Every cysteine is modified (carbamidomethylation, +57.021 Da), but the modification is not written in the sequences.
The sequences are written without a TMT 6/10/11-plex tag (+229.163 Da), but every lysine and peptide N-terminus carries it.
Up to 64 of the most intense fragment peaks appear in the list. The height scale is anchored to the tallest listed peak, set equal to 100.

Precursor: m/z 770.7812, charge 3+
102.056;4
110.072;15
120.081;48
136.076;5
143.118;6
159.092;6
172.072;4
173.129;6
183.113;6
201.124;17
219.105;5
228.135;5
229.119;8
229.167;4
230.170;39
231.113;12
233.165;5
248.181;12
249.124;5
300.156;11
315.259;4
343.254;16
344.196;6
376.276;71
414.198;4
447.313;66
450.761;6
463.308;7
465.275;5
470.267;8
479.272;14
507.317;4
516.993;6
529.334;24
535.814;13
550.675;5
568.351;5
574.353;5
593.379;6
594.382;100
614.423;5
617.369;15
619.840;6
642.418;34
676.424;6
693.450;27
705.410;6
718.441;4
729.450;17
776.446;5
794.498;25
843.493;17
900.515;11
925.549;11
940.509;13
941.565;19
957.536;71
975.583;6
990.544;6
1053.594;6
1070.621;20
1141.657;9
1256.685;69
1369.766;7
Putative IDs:
1. LWISNGGLADIFTVFAK, 99%
Calculated mass: 2309.3189 Da; Precursor error: +1.2 ppm; Residues the ladder does not order: none
Identified fragments:
ion	m/z
y(1)	376.276
y(2)	447.313
y(3)	594.382
y(4)	693.450
y(5)	794.498
y(6)	941.565
b(1)	343.254
b(2)	529.334
b(3)	642.418
b(4)	729.450
b(5)	843.493
b(6)	900.515
b(7)	957.536
b(8)	1070.621
b(9)	1141.657
b(10)	1256.685
b(11)	1369.766
y(4)-17	676.424
b(7)-17	940.509
b(8)-17	1053.594
a(1)	315.259
a(3)	614.423
NG internal	172.072
IS-28 internal	173.129
IS-18 internal	183.113
IS internal	201.124
GGL internal	228.135
DI internal	229.119
FT-18 internal	231.113
FT internal	249.124
LAD internal	300.156
Imm-F	120.081
Imm-W	159.092
tag ion	230.170

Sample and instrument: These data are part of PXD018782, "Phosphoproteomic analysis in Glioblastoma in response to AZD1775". Taxon: Homo sapiens. Digested with trypsin. Fragmentation was carried out by HCD.